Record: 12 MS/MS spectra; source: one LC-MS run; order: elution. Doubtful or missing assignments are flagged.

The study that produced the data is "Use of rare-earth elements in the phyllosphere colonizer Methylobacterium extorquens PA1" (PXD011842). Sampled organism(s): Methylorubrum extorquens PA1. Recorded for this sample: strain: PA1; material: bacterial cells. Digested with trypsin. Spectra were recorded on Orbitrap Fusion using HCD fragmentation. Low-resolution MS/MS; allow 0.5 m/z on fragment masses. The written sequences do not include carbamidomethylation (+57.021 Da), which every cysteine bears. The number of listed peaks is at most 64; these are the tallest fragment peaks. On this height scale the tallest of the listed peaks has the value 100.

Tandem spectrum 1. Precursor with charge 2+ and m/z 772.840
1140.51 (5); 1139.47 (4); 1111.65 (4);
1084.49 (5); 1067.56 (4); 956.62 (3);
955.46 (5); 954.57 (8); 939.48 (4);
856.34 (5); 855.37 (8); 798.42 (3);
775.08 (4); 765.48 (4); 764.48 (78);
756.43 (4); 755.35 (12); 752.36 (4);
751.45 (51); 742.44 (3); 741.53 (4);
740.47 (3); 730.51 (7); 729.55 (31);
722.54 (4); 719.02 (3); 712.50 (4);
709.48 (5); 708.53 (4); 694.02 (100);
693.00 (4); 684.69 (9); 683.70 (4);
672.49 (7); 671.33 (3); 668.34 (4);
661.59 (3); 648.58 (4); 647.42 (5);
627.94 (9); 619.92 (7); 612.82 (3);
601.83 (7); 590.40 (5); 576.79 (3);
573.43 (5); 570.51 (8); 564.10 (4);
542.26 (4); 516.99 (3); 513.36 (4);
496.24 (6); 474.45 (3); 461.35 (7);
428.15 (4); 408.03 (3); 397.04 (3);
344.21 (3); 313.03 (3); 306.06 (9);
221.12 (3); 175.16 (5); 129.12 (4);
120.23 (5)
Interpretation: [Carbamyl]-DGAYRYEGEGQTR
Reliability: 0.80
Lower-ranked matches: another sequence or form 0.20
Peak assignments:
- 175.16: y_1+
- 461.35: y_4+
- 573.43: y_5-NH3+
- 590.40: y_5+
- 647.42: y_6+
- 694.02: y_12++
- 751.45: b_6-H2O+
- 939.48: y_8+
- 955.46: b_8+
- 956.62: b_8+ isotope
- 1067.56: b_9-NH3+
- 1084.49: b_9+

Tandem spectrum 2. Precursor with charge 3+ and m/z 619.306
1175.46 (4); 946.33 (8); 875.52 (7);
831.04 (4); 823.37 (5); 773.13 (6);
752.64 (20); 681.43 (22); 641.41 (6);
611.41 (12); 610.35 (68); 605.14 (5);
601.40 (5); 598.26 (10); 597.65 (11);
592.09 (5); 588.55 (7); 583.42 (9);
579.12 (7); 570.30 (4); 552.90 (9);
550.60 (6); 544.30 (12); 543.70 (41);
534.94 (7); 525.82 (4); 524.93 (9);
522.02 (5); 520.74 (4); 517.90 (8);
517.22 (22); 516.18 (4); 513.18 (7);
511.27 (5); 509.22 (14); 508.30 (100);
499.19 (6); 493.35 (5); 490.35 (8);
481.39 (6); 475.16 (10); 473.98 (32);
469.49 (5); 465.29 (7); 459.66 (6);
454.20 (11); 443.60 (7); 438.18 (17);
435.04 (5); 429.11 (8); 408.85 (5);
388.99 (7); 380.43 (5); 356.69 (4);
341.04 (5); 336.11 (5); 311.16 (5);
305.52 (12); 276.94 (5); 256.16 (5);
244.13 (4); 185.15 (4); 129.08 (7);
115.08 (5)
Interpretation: [Formyl]-HTHAPSTDASAAAPPLQR
Reliability: 0.45
Lower-ranked matches: another sequence or form 0.55
Peak assignments:
- 438.18: b_8++
- 473.98: b_9++
- 508.30: b_10-H2O++
- 517.22: b_10++
- 524.93: y_16-H2O+++ or y_16-NH3+++
- 543.70: b_11-H2O++
- 552.90: b_11++
- 610.35: y_5+
- 611.41: y_5+ isotope
- 681.43: y_6+
- 823.37: y_8+
- 946.33: b_9+
- 1175.46: b_12+

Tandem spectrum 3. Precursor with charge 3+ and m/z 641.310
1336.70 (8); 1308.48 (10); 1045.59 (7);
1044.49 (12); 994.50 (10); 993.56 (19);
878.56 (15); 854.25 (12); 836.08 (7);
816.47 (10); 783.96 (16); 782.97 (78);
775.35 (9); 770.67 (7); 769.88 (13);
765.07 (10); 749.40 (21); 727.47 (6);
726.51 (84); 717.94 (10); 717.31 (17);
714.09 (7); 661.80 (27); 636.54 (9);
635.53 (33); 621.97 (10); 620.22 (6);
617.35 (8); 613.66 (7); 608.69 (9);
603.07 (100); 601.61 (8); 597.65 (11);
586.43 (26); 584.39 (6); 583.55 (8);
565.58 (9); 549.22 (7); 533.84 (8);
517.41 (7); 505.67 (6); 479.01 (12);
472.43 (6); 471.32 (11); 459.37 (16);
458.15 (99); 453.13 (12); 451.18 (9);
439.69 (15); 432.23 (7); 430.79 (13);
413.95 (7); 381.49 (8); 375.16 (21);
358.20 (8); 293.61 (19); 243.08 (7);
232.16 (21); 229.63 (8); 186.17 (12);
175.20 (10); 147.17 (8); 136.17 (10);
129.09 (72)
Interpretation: N[Deamidated]GGKLEESLDEYKPEGR
Reliability: 0.95
Lower-ranked matches: none found
Peak assignments:
- 136.17: imm. Y
- 175.20: y_1+
- 229.63: y_4++
- 232.16: y_2+
- 358.20: b_4+
- 375.16: y_6++
- 439.69: y_7++
- 453.13: b_5-H2O+
- 458.15: y_4+
- 471.32: b_5+
- 586.43: y_5+
- 597.65: y_10++
- 603.07: y_16+++
- 635.53: precursor-H2O+++
- 661.80: y_11++
- 717.31: y_12-H2O++
- 726.51: y_12++
- 749.40: y_6+
- 782.97: y_13++
- 816.47: b_8+
- 878.56: y_7+
- 993.56: y_8+
- 994.50: y_8+ isotope
- 1044.49: b_10+
- 1045.59: b_10+ isotope
- 1336.70: b_12+

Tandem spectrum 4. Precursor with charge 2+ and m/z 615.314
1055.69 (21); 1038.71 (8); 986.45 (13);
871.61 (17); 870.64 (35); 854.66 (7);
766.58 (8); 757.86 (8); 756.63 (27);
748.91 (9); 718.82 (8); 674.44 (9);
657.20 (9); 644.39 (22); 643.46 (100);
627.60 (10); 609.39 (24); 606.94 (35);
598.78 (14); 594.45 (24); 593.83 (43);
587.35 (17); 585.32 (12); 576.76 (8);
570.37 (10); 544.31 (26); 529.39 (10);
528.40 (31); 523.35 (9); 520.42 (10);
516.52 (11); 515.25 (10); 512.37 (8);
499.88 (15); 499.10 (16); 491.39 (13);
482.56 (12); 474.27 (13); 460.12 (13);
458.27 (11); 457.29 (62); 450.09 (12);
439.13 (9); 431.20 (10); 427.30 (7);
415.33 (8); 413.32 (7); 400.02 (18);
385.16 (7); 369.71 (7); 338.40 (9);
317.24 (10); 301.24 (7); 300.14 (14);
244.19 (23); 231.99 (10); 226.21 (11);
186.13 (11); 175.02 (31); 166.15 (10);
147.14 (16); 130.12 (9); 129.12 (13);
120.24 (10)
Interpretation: [Carbamyl]-MGQNIWGRPK
Reliability: 0.90
Lower-ranked matches: none found
Peak assignments:
- 129.12: y_1-H2O+
- 147.14: y_1+ or a_1+
- 175.02: b_1+
- 226.21: y_2-H2O+
- 231.99: b_2+
- 244.19: y_2+
- 457.29: y_4+
- 458.27: y_4+ isotope
- 474.27: b_4+
- 528.40: y_9++
- 587.35: b_5+
- 643.46: y_5+
- 644.39: y_5+ isotope
- 756.63: y_6+
- 870.64: y_7+
- 871.61: y_7+ isotope
- 986.45: b_8+
- 1038.71: y_9-NH3+
- 1055.69: y_9+

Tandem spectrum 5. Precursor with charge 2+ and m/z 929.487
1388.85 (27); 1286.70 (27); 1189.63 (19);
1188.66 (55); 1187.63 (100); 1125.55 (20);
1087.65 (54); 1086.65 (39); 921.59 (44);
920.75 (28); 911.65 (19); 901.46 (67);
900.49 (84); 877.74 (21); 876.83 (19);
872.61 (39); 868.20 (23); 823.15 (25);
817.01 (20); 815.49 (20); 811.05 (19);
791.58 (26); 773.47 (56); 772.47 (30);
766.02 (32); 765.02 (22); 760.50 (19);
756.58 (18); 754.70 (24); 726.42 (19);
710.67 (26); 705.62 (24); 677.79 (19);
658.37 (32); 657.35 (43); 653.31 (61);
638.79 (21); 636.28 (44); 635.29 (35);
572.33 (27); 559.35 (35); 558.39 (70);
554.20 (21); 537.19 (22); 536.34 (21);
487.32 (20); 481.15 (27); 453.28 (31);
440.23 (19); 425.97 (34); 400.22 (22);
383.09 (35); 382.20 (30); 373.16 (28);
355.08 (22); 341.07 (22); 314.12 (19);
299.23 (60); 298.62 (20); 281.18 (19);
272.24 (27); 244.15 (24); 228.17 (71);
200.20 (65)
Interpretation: NLATATVTSVQN[Deamidated]VANTPR
Reliability: 0.85
Lower-ranked matches: NLATATVTSVQNVAN[Deamidated]TPR 0.05
The fragments leave the site open.
Peak assignments (first sequence):
- 200.20: a_2+
- 228.17: b_2+
- 272.24: y_2+
- 281.18: b_3-H2O+
- 299.23: b_3+
- 373.16: y_3+
- 382.20: b_4-H2O+
- 400.22: b_4+
- 453.28: b_5-H2O+
- 487.32: y_4+
- 558.39: y_5+
- 572.33: b_6+
- 653.31: b_7-H2O+
- 657.35: y_6+
- 772.47: y_7+ or b_8+
- 872.61: y_17++
- 900.49: y_8+
- 920.75: precursor-H2O++
- 1086.65: y_10+
- 1187.63: y_11+
- 1188.66: y_11+ isotope
- 1286.70: y_12+

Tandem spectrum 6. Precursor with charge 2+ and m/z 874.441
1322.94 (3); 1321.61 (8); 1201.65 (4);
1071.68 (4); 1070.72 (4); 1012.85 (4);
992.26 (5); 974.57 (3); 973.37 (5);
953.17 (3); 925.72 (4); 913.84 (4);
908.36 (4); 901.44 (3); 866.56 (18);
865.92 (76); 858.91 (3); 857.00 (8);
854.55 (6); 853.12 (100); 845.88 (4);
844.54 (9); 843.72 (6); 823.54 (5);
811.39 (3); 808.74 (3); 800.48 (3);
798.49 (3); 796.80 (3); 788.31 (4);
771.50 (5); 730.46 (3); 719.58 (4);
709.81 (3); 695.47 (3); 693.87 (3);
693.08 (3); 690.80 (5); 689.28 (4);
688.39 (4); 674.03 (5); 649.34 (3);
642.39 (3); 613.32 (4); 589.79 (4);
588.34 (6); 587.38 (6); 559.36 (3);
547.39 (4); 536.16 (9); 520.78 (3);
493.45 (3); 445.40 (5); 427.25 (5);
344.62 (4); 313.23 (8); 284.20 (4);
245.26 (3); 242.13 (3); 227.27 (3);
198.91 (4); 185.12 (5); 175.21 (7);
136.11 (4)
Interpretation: [Carbamyl]-IRNPNTGEFESVVSR
Reliability: 0.85
Lower-ranked matches: another sequence or form 0.15
Peak assignments:
- 175.21: y_1+
- 245.26: y_2-NH3+
- 313.23: b_2+
- 427.25: b_3+
- 547.39: y_5+
- 823.54: y_7+
- 865.92: precursor-H2O++
- 1201.65: b_10+
- 1321.61: y_12+

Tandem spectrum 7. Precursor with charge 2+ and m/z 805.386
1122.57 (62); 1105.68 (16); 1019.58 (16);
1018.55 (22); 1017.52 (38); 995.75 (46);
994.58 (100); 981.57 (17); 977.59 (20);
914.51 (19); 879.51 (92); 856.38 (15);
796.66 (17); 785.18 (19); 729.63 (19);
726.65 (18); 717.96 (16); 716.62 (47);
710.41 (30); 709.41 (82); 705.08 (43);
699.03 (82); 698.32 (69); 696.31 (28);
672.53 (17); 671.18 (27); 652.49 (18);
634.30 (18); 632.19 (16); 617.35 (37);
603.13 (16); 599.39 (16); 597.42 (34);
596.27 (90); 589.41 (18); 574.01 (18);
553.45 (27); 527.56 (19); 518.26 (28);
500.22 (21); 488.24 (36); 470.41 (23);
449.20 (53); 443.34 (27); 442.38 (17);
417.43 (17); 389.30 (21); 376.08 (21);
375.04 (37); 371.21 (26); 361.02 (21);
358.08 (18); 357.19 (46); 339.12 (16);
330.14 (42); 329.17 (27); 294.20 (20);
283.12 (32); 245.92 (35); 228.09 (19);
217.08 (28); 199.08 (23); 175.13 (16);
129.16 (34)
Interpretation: SASELQN[Deamidated]GIIFCNR
Reliability: 0.99
Lower-ranked matches: none found
Peak assignments:
- 175.13: y_1+
- 228.09: b_3-H2O+
- 245.92: b_3+
- 357.19: b_4-H2O+
- 375.04: b_4+
- 449.20: y_3+
- 470.41: b_5-H2O+
- 488.24: b_5+
- 596.27: y_4+
- 597.42: y_4+ isotope
- 599.39: b_6-NH3+
- 709.41: y_5+
- 710.41: y_5+ isotope
- 726.65: y_12++
- 796.66: precursor-H2O++
- 879.51: y_7+
- 994.58: y_8+
- 995.75: y_8+ isotope
- 1122.57: y_9+

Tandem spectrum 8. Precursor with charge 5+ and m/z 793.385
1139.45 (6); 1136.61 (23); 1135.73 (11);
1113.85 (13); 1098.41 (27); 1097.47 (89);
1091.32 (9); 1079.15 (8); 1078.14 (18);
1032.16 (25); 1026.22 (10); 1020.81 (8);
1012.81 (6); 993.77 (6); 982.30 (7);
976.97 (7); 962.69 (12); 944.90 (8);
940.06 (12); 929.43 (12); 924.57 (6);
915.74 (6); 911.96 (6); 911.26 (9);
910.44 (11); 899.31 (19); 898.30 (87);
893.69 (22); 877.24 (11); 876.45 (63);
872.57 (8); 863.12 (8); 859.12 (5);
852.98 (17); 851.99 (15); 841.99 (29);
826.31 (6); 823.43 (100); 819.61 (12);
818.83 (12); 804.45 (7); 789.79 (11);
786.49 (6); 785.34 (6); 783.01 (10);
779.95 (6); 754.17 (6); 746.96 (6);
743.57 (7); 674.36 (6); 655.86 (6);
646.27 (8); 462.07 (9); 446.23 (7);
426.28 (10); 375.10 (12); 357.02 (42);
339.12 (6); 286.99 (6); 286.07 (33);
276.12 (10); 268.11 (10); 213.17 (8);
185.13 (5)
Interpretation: [Formyl]-TSSASPDPVGGARPAETKADLEDLRHDVEDTASLAAER
Reliability: 0.30
Lower-ranked matches: another sequence or form 0.70
Peak assignments:
- 276.12: a_3+
- 286.07: b_3-H2O+ or y_2-H2O+
- 357.02: b_4-H2O+
- 375.10: y_3+ or b_4+
- 446.23: y_4+
- 462.07: b_5+
- 646.27: y_6+
- 674.36: b_7+
- 789.79: precursor-H2O^5
- 841.99: y_15++
- 962.69: b_20++
- 1032.16: y_29+++
- 1078.14: y_19++
- 1097.47: y_31+++
- 1113.85: y_20++
- 1135.73: y_32+++ or b_33+++

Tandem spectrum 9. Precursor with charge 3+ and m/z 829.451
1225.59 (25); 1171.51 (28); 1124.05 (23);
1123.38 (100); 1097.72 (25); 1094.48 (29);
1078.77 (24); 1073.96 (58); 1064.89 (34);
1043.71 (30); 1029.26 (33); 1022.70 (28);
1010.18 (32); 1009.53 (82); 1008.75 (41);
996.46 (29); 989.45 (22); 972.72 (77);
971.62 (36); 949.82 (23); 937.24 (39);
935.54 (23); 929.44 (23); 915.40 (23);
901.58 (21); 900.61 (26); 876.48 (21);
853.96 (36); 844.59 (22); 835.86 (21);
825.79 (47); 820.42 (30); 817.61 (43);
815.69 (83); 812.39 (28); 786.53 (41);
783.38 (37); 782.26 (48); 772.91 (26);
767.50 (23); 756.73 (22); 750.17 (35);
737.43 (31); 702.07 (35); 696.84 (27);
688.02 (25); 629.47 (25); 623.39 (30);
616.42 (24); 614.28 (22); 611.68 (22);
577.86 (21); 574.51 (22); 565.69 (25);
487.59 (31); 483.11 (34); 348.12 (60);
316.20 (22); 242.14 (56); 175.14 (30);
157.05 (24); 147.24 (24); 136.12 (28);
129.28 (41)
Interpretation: [Carbamyl]-VVVEPPRDASHGDLATNAALVLAK
Reliability: 0.70
Lower-ranked matches: another sequence or form 0.30
Peak assignments:
- 147.24: y_1+
- 242.14: b_2+
- 614.28: y_6+
- 702.07: b_13++
- 767.50: y_16-H2O++
- 782.26: y_23+++
- 820.42: b_7+
- 844.59: b_16++
- 900.61: y_9+
- 935.54: b_8+
- 937.24: b_18++
- 971.62: y_10+
- 972.72: b_19++
- 989.45: b_9-NH3+
- 1009.53: y_20++
- 1029.26: b_20++
- 1073.96: y_21++
- 1078.77: b_21++
- 1123.38: y_22++

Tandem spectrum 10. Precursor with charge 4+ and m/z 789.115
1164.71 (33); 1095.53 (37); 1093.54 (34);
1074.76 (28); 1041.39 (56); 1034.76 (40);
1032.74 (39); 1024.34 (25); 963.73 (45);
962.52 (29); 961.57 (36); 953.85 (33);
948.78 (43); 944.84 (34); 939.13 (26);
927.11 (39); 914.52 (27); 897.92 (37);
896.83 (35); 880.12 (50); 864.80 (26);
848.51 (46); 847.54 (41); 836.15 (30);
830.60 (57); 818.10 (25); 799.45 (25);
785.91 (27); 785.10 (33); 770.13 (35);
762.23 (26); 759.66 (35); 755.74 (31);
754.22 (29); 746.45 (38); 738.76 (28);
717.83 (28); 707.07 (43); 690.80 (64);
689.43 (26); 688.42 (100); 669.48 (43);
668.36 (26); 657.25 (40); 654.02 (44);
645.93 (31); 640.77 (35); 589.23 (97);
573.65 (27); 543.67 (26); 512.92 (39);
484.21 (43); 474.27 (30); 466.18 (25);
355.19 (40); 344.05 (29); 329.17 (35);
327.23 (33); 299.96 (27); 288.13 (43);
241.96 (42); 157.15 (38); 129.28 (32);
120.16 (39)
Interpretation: EKTGAGMMDCKGALNETN[Deamidated]GDLEAAVDWLR
Reliability: 0.75
Lower-ranked matches: EKTGAGMMDCKGALN[Deamidated]ETNGDLEAAVDWLR 0.05; another sequence or form 0.20
The fragments leave the site open.
Peak assignments (first sequence):
- 157.15: y_1-H2O+
- 288.13: y_2+
- 474.27: y_3+
- 589.23: y_4+
- 669.48: b_13++
- 688.42: y_5+
- 689.43: y_5+ isotope
- 830.60: y_7+
- 847.54: b_16++
- 897.92: b_17++
- 944.84: y_17++
- 1041.39: b_20++

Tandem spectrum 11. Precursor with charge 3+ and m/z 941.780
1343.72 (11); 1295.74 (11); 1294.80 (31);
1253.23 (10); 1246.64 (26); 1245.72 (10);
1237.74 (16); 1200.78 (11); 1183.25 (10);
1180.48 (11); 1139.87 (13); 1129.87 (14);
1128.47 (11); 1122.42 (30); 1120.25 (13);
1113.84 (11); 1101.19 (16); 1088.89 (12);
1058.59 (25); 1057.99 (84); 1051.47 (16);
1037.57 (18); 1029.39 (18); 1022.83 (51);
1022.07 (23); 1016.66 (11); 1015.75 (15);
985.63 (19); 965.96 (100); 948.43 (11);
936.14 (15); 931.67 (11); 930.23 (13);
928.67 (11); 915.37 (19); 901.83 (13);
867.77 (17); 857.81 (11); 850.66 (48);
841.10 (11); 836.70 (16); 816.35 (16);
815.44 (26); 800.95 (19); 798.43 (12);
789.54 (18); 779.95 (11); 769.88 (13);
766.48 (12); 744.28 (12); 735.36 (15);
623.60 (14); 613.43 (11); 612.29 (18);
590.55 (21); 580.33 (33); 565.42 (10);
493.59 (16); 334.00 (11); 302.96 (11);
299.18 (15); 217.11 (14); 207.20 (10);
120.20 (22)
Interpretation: FSDDDEALTEAN[Deamidated]RLPYGLAAYAYTR
Reliability: 0.75
Lower-ranked matches: FSDDDEALTEANRLPYGLAAYAYTR picked at isotope +1 0.05; another sequence or form 0.20
A deamidated peptide is hard to tell from a heavier isotope of the unmodified one.
Peak assignments (first sequence):
- 120.20: imm. F
- 207.20: a_2+
- 217.11: b_2-H2O+
- 493.59: y_9++
- 580.33: b_5+
- 623.60: y_11++
- 744.28: y_6+
- 798.43: y_7-NH3+
- 815.44: y_7+
- 816.35: y_7+ isotope
- 850.66: y_15++
- 928.67: y_8+
- 936.14: precursor-H2O+++
- 948.43: b_17++
- 965.96: y_17++
- 985.63: y_9+
- 1022.83: y_18++
- 1057.99: y_19++
- 1180.48: y_21++
- 1237.74: y_22++
- 1245.72: y_11+
- 1294.80: y_23++

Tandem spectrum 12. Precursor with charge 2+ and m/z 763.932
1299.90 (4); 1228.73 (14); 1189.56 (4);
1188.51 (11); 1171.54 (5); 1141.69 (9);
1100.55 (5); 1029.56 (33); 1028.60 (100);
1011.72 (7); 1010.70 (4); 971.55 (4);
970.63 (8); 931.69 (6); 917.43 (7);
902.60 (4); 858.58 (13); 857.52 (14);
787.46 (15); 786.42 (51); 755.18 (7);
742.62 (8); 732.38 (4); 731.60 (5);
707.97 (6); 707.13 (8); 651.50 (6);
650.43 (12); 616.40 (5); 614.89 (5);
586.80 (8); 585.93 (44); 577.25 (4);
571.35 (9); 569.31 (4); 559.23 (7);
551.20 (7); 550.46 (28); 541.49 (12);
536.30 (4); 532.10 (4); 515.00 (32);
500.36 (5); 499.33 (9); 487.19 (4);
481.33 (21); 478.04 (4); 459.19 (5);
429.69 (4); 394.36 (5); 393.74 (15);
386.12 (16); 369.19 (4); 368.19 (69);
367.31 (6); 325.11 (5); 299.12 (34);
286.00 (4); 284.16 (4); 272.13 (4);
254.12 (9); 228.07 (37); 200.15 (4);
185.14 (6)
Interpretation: [Carbamyl]-ALASLPSLDELRAK
Reliability: 0.80
Lower-ranked matches: another sequence or form 0.20
Peak assignments:
- 228.07: b_2+
- 299.12: b_3+
- 368.19: b_4-H2O+
- 386.12: b_4+
- 481.33: b_5-H2O+
- 499.33: b_5+
- 515.00: y_9++
- 571.35: y_10++
- 614.89: y_11++
- 616.40: y_5+
- 650.43: y_12++
- 707.13: y_13++
- 931.69: y_8+
- 1010.70: y_9-H2O+
- 1028.60: y_9+
- 1029.56: y_9+ isotope
- 1141.69: y_10+
- 1228.73: y_11+
- 1299.90: y_12+